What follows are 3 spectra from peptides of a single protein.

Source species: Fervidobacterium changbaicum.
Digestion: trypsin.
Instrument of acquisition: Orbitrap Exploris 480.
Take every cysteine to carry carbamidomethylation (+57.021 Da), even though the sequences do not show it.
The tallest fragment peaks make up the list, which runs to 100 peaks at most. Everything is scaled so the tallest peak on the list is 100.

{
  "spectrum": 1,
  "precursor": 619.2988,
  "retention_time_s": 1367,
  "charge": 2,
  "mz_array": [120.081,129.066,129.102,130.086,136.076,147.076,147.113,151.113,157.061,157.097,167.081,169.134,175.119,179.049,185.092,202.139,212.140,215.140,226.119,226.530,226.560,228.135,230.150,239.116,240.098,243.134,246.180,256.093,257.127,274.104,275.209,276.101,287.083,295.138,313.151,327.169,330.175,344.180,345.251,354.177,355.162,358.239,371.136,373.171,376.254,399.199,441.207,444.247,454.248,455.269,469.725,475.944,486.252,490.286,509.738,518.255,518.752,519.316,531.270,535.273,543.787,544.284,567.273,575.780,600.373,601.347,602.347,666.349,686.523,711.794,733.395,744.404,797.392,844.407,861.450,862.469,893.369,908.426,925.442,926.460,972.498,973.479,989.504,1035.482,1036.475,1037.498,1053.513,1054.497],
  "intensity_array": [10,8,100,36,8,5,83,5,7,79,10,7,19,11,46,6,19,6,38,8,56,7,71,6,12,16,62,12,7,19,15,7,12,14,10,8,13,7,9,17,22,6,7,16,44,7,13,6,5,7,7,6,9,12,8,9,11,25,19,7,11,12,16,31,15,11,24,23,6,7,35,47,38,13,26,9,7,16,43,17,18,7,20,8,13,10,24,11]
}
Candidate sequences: {"SPQQMM[Oxidation]SSVVK": "secure, 98%"}
Ion assignments: 129.102 y_1-H2O | 130.086 y_1-NH3 | 147.113 y_1 | 157.097 a_2 | 167.081 b_2-H2O | 185.092 b_2 | 246.180 y_2 | 295.138 b_3-H2O | 313.151 b_3 | 345.251 y_3 | 354.177 internal-PQQ | 399.199 y_7^2+ | 441.207 b_4 | 518.255 y_9-H2O^2+ | 518.752 y_9-NH3^2+ | 519.316 y_5 | 543.787 y_10-CH4SO^2+ | 544.284 y_10-CH4SO^2+ iso1 | 567.273 y_10-NH3^2+ | 575.780 y_10^2+ | 602.347 y_6-CH4SO | 666.349 y_6 | 733.395 y_7-CH4SO | 797.392 y_7 | 861.450 y_8-CH4SO | 908.426 y_8-NH3 | 925.442 y_8 | 989.504 y_9-CH4SO | 1035.482 y_9-H2O | 1036.475 y_9-NH3 | 1053.513 y_9

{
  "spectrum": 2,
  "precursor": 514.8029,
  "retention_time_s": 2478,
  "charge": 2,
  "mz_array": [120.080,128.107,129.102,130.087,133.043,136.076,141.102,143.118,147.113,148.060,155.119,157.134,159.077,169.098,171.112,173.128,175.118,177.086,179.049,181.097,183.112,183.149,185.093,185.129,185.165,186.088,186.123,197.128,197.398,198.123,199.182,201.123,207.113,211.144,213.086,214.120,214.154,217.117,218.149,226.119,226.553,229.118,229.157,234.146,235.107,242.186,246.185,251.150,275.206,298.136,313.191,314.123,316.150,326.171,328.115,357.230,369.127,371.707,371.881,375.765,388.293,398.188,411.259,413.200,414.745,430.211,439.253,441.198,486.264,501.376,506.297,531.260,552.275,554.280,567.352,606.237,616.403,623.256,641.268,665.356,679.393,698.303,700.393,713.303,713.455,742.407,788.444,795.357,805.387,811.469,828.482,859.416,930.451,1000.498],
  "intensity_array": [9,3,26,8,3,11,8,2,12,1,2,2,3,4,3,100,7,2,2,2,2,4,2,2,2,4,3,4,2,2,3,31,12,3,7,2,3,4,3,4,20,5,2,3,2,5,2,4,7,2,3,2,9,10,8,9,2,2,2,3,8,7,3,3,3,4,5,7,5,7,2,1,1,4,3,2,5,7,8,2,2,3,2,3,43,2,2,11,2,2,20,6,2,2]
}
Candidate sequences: {"SLDPDILKK": "secure, 99%"}
Ion assignments: 129.102 y_1-H2O | 130.087 y_1-NH3 | 147.113 y_1 | 173.128 a_2 | 183.112 b_2-H2O | 185.093 internal-DP-CO | 201.123 b_2 | 213.086 internal-DP | 229.118 internal-LD | 242.186 internal-LK | 275.206 y_2 | 298.136 b_3-H2O | 316.150 b_3 | 326.171 internal-LDP | 328.115 internal-DPD | 357.230 y_6^2+ | 388.293 y_3 | 413.200 b_4 | 414.745 y_7^2+ | 439.253 internal-PDIL | 441.198 internal-LDPD | 501.376 y_4 | 567.352 internal-PDILK | 616.403 y_5 | 713.455 y_6 | 828.482 y_7

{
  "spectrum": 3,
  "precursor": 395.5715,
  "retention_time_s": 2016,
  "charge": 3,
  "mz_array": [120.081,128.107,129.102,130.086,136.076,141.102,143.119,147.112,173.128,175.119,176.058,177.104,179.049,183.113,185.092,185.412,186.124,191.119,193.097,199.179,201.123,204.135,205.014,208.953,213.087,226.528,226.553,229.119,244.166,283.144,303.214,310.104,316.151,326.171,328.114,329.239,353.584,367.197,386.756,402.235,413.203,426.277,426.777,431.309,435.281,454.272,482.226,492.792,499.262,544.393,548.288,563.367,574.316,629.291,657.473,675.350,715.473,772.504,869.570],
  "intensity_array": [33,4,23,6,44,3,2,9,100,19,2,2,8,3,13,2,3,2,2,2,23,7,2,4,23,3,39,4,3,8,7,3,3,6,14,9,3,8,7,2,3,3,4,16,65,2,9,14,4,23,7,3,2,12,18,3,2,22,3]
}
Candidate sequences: {"SLDPDILKKR": "secure, 99%"}
Ion assignments: 173.128 a_2 | 175.119 y_1 | 183.113 b_2-H2O | 185.092 internal-DP-CO | 201.123 b_2 | 213.087 internal-DP | 229.119 internal-LD | 303.214 y_2 | 316.151 b_3 | 326.171 internal-LDP | 328.114 internal-DPD | 329.239 y_5^2+ | 386.756 y_6^2+ | 413.203 b_4 | 426.277 y_7-H2O^2+ | 431.309 y_3 | 435.281 y_7^2+ | 492.792 y_8^2+ | 544.393 y_4 | 657.473 y_5 | 772.504 y_6

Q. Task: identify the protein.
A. 4Fe-4S dicluster domain-containing protein (CBS1_09600, A0ABX5QU33).

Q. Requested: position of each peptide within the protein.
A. SPQQMMSSVVK (324-334), SLDPDILKK (513-521), SLDPDILKKR (513-522).

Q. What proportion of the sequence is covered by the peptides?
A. 4% of the sequence (21 out of 588 residues).